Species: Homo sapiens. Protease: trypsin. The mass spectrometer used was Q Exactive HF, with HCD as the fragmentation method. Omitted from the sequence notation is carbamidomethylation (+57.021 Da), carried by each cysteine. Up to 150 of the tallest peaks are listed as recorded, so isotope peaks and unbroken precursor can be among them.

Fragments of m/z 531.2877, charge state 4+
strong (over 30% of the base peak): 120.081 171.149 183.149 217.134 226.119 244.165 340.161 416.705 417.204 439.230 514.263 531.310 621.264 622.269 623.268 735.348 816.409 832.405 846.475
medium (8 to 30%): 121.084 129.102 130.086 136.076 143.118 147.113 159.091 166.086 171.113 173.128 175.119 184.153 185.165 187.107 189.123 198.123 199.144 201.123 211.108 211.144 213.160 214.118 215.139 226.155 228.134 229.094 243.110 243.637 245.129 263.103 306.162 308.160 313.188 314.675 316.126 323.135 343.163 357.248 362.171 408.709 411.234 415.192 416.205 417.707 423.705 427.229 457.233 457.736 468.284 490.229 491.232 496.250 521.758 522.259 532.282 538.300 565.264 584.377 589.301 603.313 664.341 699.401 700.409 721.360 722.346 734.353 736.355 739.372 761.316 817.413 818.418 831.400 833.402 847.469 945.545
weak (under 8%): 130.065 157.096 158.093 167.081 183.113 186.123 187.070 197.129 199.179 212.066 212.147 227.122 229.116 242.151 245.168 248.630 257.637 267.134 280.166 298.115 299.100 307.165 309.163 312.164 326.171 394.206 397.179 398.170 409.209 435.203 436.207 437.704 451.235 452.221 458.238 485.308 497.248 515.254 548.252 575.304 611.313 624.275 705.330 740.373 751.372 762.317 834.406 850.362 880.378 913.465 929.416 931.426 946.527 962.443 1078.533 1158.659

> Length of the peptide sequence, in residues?
The peptide has 19 residues.

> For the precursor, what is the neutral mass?
The neutral mass is 2121.122 Da, from (m/z − 1.00728) × 4.

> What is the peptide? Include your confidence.
VVNNSPQPQNVVFDVQIPK
Certainty: very strong, 99%
Other contenders: none close

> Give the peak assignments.
  147.11 y1
  244.17 y2
  357.25 y3
  485.31 y4
  584.38 y5
  699.40 y6
  846.48 y7
  945.55 y8
  1158.66 y10
  199.14 b2
  313.19 b3
  427.23 b4
  514.26 b5
  611.31 b6
  739.37 b7
  1078.53 b10
  129.10 y1-H2O
  130.09 y1-NH3
  226.16 y2-H2O
  468.28 y4-NH3
  496.25 b5-H2O
  721.36 b7-H2O
  722.35 b7-NH3
  171.15 a2
  298.12 int NNS-H2O
  316.13 int NNS
  340.16 int PQN
  343.16 int DVQ
  362.17 int VFD
  415.19 int VNNS
  439.23 int PQNV
  490.23 int FDVQ
  538.30 int PQNVV
  664.34 int PQPQNV
  120.08 F immonium
  121.08 F immonium iso1
  245.17 y2 iso1
  491.23 int FDVQ iso1
  700.41 y6 iso1
  740.37 b7 iso1